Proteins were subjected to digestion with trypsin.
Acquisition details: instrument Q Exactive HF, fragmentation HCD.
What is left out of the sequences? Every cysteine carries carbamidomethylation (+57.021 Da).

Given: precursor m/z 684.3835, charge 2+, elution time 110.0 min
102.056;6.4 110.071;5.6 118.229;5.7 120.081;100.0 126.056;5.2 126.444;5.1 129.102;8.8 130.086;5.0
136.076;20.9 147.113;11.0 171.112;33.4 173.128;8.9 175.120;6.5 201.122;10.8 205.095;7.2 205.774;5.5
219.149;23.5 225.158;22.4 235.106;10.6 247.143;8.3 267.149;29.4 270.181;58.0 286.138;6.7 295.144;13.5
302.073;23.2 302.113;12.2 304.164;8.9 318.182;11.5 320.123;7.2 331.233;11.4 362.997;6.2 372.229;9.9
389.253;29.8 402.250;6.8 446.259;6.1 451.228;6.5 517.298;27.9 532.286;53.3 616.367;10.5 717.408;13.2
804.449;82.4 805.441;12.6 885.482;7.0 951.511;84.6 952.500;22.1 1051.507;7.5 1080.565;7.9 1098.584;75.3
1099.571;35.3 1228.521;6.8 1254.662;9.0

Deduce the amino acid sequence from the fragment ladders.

The neutral mass of the precursor (m/z 684.3835, 2+) is 1366.752 Da.

y-ion series, C-terminus onward, starting at 19.018 (water plus a proton):
y1 147.113: +128.095 = K
y3 331.233: +184.120 = a gap that could be A + L/I
y4 446.259: +115.026 = D
y5 517.298: +71.039 = A
y6 616.367: +99.069 = V
y7 717.408: +101.041 = T
y8 804.449: +87.041 = S
y9 951.511: +147.062 = F
y10 1098.584: +147.073 = F
y12 1254.662: +156.078 = a gap that could be G + V
Subtract the last y ion from the whole peptide (MH+): 113.10 = L/I

b series (read from the N-terminus; start 1.007, a proton):
b2 171.112: +170.105 = a gap that could be A + V, or G + L/I
b3 270.181: +99.069 = V

b 171.112 plus y 1254.662 differs from the neutral mass plus two protons by 57.01 = G

Reading, N- to C-terminus: LGVFFSTVAD[184.120 Da]K (unresolved stretches are given as masses). Mass does not tell L from I, so L stands for either.

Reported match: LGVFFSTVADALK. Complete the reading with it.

The gap of 184.120 is AL, calculated 184.121.
The whole peptide comes to 1366.750 Da, against 1366.752 measured.

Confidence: high, 99%
Ion assignments:
120.08,Imm-F
129.10,y1-18
130.09,y1-17
147.11,y1
171.11,b2
173.13,int. TV-28
201.12,int. TV
219.15,int. VF-28
235.11,int. FS
247.14,int. VF
267.15,int. FF-28
270.18,b3
286.14,int. VAD
295.14,int. FF
304.16,int. GVF
331.23,y3
446.26,y4
517.30,y5
616.37,y6
717.41,y7
804.45,y8
951.51,y9
1080.57,y10-18
1098.58,y10
1254.66,y12